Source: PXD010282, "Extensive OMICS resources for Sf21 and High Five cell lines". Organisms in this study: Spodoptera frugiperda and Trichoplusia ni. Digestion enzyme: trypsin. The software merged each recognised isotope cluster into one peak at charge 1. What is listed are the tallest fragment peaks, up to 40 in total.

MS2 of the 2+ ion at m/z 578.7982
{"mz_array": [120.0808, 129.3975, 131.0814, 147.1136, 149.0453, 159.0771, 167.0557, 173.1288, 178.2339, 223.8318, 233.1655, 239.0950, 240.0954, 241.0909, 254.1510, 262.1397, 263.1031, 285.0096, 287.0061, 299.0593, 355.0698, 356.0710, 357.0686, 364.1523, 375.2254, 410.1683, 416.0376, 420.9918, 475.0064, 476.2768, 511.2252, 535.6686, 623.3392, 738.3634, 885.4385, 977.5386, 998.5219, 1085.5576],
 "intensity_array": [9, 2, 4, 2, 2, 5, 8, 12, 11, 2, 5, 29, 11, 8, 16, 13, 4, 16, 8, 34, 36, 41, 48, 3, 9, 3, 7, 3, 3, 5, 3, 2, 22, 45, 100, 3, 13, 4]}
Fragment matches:
* 147.1136 = y1
* 262.1397 = y2
* 375.2254 = y3
* 476.2768 = y4
* 623.3392 = y5
* 738.3634 = y6
* 885.4385 = y7
* 998.5219 = y8
* 1085.5576 = y9
* 159.0771 = b2
* 254.1510 = b3-H2O
* 131.0814 = a2
* 263.1031 = int FD
* 364.1523 = int DFT
* 120.0808 = imm. F
Possible peptides:
1. ASIFDFTIDK (prob. 99%)
Elemental formula: C54H81N11O17
Calculated mass: 1155.5812 Da
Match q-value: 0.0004
Protein match: Uncharacterized protein LOC113500244 (LOC113500244, A0A7E5W8D7)
Residues: 276-285
Species: Trichoplusia ni
Observed mass: 1155.582 Da
Peptide ends: one end was not made by the enzyme
Order not fixed by the main ion series: none